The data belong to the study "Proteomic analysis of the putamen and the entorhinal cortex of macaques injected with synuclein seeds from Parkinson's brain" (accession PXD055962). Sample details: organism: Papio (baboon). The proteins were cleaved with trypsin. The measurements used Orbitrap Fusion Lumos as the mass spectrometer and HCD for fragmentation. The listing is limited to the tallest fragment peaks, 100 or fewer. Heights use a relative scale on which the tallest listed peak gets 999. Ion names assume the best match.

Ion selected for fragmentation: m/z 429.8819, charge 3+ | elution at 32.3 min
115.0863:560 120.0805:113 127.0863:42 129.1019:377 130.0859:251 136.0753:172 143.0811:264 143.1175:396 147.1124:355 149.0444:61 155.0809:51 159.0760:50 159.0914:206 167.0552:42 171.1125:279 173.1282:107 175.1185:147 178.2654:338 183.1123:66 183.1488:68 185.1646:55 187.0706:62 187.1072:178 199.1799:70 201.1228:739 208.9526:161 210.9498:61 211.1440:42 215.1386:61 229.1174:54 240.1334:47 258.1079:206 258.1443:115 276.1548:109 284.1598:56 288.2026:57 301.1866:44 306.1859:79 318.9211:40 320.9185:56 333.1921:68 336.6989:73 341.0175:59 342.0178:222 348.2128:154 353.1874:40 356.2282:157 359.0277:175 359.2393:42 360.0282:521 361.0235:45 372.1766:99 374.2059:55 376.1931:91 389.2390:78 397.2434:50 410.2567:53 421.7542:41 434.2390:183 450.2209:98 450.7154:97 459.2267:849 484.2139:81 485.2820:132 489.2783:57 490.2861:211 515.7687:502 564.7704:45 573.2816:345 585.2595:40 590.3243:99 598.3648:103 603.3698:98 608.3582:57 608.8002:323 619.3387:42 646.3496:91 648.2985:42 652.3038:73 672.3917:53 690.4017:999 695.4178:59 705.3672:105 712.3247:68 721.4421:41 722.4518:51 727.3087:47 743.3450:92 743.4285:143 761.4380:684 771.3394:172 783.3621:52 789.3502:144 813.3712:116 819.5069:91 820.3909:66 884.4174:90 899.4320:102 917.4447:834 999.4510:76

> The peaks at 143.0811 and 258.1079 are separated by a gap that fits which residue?
Here the gap is 115.0268, a match for aspartate (D) with its residue mass of 115.0269.

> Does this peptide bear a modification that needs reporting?
No, there is none to report.

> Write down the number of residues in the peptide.
Peptide length = 11 residues.

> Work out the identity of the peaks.
- y1, 147.1124
- y2, 333.1921
- y3, 434.2390
- y5, 705.3672
- y5 2+, 353.1874
- y6, 820.3909
- y7, 917.4447
- y7 2+, 459.2267
- y8 2+, 515.7687
- y9 2+, 573.2816
- y10 2+, 608.8002
- b2, 143.0811
- b3, 258.1079
- y1-H2O, 129.1019
- y1-NH3, 130.0859
- y7-H2O, 899.4320
- y7-H2O 2+, 450.2209
- y7-NH3 2+, 450.7154
- y9-NH3 2+, 564.7704
- a2, 115.0863
- internal PDRD, 484.2139
- internal PDRDT, 585.2595
- internal PDRDTW, 771.3394
- imm. W, 159.0914

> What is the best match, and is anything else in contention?
AADLPDRDTWK - 0.99
Probably co-isolated: VASLTLEK, 2+, precursor 430.76. Ions: b2 171.1125, b3 258.1443, y2 276.1548, y3 389.2390, y4 490.2861, y5 603.3698, y6 690.4017, y7 761.4380